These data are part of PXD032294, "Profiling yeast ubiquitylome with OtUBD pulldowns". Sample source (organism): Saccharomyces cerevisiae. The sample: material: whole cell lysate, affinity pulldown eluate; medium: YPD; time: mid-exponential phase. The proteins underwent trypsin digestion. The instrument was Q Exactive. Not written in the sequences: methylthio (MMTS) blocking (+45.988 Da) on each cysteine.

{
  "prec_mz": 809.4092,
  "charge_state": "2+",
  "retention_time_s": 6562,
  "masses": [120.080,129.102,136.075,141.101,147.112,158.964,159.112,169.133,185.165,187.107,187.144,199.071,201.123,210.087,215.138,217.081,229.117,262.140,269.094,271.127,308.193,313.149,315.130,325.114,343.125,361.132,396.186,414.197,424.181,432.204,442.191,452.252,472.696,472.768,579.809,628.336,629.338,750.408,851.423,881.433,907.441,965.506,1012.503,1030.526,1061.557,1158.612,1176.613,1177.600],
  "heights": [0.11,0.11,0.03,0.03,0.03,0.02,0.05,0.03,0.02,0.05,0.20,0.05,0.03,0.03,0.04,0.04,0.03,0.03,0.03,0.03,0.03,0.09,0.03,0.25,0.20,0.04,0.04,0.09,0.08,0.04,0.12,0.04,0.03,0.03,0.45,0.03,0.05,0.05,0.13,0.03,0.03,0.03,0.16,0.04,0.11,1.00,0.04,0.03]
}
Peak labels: 147.11 -> y1, 262.14 -> y2, 851.42 -> y7, 1061.56 -> y9, 1158.61 -> y10, 579.81 -> y10^2, 629.34 -> y11^2, 217.08 -> b2, 361.13 -> b4, 129.10 -> y1-H2O, 199.07 -> b2-H2O, 343.13 -> b4-H2O, 442.19 -> b5-H2O, 159.11 -> int(SV-CO), 187.11 -> int(SV), 201.12 -> int(IS), 308.19 -> int(PPI), 120.08 -> F immonium
Putative IDs:
1) ESGSVPPISQNLFDK, near certain
Mods: none | Chemical formula: C71H112N18O25 | Calculated monoisotopic mass: 1616.8046 Da | Mass error: -0.5 ppm | Cleavages seen: 7 of 14 | Order not shown by the fragments: E1-S2, G3-S4, P7-I8, S9-F13